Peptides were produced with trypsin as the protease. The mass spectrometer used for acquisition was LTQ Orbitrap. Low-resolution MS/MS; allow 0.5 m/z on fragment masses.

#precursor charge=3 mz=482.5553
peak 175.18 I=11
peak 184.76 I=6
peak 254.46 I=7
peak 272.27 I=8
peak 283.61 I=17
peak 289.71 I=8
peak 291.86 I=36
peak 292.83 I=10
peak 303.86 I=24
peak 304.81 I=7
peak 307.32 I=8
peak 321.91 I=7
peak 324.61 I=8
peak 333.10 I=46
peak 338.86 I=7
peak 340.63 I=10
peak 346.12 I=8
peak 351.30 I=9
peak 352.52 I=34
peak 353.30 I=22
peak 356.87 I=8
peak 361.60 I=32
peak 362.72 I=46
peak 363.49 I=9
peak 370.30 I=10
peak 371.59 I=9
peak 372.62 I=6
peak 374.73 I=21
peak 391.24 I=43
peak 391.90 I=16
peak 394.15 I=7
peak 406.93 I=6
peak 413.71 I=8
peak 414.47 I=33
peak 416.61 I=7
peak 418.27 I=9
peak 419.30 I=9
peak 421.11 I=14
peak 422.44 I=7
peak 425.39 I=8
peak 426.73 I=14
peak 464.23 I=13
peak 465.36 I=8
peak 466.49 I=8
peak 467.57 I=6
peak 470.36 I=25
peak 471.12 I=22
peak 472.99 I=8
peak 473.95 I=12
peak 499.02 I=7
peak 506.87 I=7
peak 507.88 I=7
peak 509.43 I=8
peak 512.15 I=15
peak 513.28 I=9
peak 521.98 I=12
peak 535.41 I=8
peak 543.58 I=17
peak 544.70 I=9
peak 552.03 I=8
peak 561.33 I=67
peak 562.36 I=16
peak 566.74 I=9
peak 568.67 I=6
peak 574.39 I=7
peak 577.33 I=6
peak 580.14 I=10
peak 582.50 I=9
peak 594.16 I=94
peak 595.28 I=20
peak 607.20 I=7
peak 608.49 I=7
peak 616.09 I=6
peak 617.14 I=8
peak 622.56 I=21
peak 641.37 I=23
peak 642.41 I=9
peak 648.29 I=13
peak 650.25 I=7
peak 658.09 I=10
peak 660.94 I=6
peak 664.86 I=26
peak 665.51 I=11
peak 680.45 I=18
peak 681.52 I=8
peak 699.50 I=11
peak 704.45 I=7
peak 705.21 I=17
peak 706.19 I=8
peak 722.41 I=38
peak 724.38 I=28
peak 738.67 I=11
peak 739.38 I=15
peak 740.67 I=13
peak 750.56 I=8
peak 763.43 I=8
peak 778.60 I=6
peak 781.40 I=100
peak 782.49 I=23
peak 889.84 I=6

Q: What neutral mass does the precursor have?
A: First m/z − 1.00728, then × 3: 1444.644 Da.

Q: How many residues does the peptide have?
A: It contains 13 residues.

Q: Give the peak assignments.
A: y5 (561.33); y6 (724.38); y6++ (362.72); y7 (781.40); y7++ (391.24); y8++ (426.73); y11++ (622.56); b6++ (333.10); b7 (722.41); b7++ (361.60); b12++ (650.25); b5 or b11++ (594.16); y5 isotope (562.36); y7 isotope (782.49)

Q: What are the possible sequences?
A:
  DSNNYAGYEATLK (firm, 99%)

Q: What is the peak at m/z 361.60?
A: Ion: b7++. m/z: 361.60. Corresponds to the first 7 residues (DSNNYAG), charge 2+.

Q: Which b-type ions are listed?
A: b6, b7 and b12.

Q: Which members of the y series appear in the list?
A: y5, y6, y7, y8 and y11.